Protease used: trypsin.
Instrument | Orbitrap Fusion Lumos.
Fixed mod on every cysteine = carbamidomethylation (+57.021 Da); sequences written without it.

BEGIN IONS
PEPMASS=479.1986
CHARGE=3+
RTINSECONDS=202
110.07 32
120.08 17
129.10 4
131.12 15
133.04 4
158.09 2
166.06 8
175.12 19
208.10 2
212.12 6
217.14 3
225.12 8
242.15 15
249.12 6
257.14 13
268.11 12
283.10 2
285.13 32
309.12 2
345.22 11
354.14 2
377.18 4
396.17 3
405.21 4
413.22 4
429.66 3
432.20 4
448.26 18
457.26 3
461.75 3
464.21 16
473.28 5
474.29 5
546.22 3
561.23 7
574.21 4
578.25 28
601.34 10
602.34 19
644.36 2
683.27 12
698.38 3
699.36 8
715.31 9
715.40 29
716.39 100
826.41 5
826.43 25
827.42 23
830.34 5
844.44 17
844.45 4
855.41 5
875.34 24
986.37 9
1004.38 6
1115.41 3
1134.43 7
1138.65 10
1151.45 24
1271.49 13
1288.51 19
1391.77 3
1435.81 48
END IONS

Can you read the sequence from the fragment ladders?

The precursor is at m/z 479.1986, its charge is 3+, and its neutral mass is 1434.574 Da.

Reading the y ions from the C-terminus, with water plus a proton (19.018) as the start:
y1 175.12: +156.10 = R
y3 377.18: +202.06 = a gap that could be A + M, or D + S
y4 464.21: +87.03 = S
y5 578.25: +114.04 = N
y6 715.31: +137.06 = H
y7 875.34: +160.03 = C(+57.02)
y8 1004.38: +129.04 = E
y9 1151.45: +147.07 = F
y10 1288.51: +137.06 = H
Step from the last y ion to MH+: 147.07 = F

b ladder (N-terminus first), start = proton (1.007):
b2 285.13: +284.12 = a gap that could be F + H
b3 432.20: +147.07 = F

Reading, N- to C-terminus: FHFECHNS<gap 202.06>R (unresolved stretches are given as masses).

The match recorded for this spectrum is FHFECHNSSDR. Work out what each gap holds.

SD weighs 202.059, for the gap of 202.06.
Whole peptide: calculated 1434.573 Da, measured 1434.574.

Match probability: 99%
Ion assignments: {"175.12": "y1+", "377.18": "y3+", "464.21": "y4+", "578.25": "y5+", "715.31": "y6+", "875.34": "y7+", "1004.38": "y8+", "1151.45": "y9+", "1288.51": "y10+", "285.13": "b2+", "432.20": "b3+", "158.09": "y1-NH3+", "561.23": "y5-NH3+", "986.37": "y8-H2O+", "1134.43": "y9-NH3+", "1271.49": "y10-NH3+", "257.14": "a2+", "574.21": "internal-HFEC", "110.07": "Imm-H", "120.08": "Imm-F", "133.04": "Imm-C(cam)"}